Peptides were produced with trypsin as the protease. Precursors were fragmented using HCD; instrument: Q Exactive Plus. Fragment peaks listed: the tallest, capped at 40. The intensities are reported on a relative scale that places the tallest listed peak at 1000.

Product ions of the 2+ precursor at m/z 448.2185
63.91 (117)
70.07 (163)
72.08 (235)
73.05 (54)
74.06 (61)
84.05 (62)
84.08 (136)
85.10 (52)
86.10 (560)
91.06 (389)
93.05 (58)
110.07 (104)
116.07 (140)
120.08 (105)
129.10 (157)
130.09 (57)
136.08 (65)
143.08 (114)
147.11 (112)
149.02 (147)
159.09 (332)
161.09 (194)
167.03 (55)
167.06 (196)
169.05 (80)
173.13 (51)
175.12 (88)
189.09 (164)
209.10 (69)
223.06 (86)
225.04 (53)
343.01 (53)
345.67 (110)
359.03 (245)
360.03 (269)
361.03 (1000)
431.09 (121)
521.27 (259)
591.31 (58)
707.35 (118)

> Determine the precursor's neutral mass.
That works out to 894.422 Da: (m/z − 1.00728) × 2.

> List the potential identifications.
STWPNYK
P(correct): 95%
Other possibilities: n/a

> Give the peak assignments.
70.07 (imm P), 74.06 (imm T), 84.08 (imm K-NH3), 129.10 (y1-H2O), 130.09 (y1-NH3), 136.08 (imm Y), 147.11 (y1), 159.09 (imm W), 161.09 (a2), 189.09 (b2), 345.67 (y5-NH3 2+), 521.27 (y4), 707.35 (y5)

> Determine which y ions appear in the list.
y1, y4 and y5.

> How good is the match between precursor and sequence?
From the calculated m/z, 448.2191, an error of -1.2 ppm follows.

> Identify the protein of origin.
Unconventional myosin IC (Myo61F, Q23979), residues 651 to 657 (shared; other genes: 1).

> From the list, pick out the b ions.
b2.